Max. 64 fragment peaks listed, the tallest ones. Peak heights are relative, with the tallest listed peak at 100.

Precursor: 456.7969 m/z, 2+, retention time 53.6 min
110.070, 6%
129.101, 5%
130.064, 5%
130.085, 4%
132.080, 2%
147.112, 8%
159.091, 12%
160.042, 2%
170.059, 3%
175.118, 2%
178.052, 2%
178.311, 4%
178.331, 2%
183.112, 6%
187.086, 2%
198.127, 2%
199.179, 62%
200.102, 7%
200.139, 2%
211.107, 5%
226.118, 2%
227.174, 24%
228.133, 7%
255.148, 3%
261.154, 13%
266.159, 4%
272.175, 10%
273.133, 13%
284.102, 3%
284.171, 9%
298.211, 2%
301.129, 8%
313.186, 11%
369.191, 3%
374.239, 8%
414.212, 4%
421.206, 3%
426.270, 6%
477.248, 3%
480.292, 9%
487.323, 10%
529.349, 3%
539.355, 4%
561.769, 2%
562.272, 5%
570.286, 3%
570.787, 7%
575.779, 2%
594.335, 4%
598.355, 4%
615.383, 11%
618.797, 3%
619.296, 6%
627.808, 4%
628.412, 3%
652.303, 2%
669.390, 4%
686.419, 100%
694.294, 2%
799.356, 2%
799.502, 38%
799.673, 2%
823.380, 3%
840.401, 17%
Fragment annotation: y1+ +K = 147.112; y2+ +N = 261.154; y3+ +L = 374.239; y4+ +L = 487.323; y5+ +Q = 615.383; y6+ +A = 686.419; y7+ +L = 799.502; b2+ +IL = 227.174; b3+ +A = 298.211; b4+ +Q = 426.270; b5+ +L = 539.355; y1-H2O+ = 129.101; y1-NH3+ = 130.085; y5-NH3+ = 598.355; y6-NH3+ = 669.390; a2+ = 199.179; internal AQ = 200.102; internal LN-CO = 200.139; internal LN = 228.133; internal LAQ = 313.186
Peptide call: ILAQLLNK, 99%
Modified residues: none | Chemical formula: C42H77N11O11 | Error: -1.3 ppm | Share of listed intensity explained: 62% | Backbone bonds with an ion: 7 of 7

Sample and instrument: The study covers Yarrowia lipolytica and Rhodotorula toruloides. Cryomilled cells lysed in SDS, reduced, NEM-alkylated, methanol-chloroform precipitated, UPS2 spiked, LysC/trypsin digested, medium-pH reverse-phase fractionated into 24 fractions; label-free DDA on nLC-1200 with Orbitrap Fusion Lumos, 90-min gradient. Sample details: strain: IFO0880; material: cells; method: label-free data-dependent acquisition, Orbitrap Fusion Lumos. Digest: trypsin. Ion dissociation was performed by HCD.